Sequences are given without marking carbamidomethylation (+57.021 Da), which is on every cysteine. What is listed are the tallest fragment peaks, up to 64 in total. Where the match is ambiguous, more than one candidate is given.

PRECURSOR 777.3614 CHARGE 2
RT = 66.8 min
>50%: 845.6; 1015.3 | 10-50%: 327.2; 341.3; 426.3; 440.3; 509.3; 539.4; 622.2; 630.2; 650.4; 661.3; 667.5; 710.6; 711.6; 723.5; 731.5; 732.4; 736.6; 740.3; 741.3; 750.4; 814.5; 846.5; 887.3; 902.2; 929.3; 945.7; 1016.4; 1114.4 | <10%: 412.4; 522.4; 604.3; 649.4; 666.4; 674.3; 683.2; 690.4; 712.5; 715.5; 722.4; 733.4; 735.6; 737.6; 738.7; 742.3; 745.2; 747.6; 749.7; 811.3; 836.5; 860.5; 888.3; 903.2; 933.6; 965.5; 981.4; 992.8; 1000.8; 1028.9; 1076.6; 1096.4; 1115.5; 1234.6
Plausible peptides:
#1 INLVVQFDM[Oxidation]ASDAD, very strong, 99%
Modified residues: oxidation on M9
Elemental formula: C66H104N16O25S
Error: +0.2 ppm
Explained intensity: 45%
Bond coverage: 7 of 13
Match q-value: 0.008
From protein: RNA helicase (TCDM_04204, V5B1V6)
Protein positions: 352-365
Protein's organism: Trypanosoma cruzi
Specificity: one end was not made by the enzyme
Peak labels:
740.3 → y7
887.3 → y8
1015.3 → y9
1114.4 → y10
341.3 → b3
440.3 → b4
539.4 → b5
667.5 → b6
814.5 → b7
1076.6 → b9
1234.6 → b11
1096.4 → y10-H2O
522.4 → b5-NH3
649.4 → b6-H2O
650.4 → b6-NH3
412.4 → a4
741.3 → y7 13C
888.3 → y8 13C
1016.4 → y9 13C
1115.5 → y10 13C

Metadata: Species of origin: Trypanosoma cruzi Dm28c. Sample conditions: strain: Dm28c; treatment: pull-down bait TcSub2. The proteins underwent trypsin digestion. The mass spectrometer was LTQ Orbitrap XL ETD. The fragment scans are low resolution (about ±0.5 m/z).